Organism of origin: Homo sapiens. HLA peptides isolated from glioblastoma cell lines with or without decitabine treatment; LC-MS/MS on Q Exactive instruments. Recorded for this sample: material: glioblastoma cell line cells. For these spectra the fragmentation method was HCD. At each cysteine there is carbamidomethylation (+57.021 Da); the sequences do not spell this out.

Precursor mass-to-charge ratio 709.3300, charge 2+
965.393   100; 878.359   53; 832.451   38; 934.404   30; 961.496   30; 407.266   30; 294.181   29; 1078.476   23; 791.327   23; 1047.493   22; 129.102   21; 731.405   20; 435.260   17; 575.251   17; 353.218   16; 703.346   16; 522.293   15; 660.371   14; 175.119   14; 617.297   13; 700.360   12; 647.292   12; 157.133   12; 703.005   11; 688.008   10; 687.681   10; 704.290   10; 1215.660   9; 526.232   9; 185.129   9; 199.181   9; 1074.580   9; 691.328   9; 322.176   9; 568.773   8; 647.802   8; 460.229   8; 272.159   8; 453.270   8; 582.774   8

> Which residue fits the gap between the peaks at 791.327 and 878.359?
Measured gap 87.032 versus residue mass 87.032: a match to serine (S).

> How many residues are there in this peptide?
14 amino acid residues.

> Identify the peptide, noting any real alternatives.
#1 EPLLSSSEN[+0.9840]GNGGR (confidence 0.95)

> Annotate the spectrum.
[(175.12, "y1"), (322.18, "b3-H2O"), (435.26, "b4-H2O"), (453.27, "b4"), (460.23, "y5"), (522.29, "b5-H2O"), (575.25, "y6"), (704.29, "y7"), (791.33, "y8"), (878.36, "y9"), (965.39, "y10"), (1078.48, "y11")]

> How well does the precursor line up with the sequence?
The error is -1.9 ppm relative to the theoretical m/z of 709.3313.

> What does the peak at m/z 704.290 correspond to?
It is y7 at m/z 704.290: the last 7 residues (ENGNGGR), charge 1+.

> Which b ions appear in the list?
b4.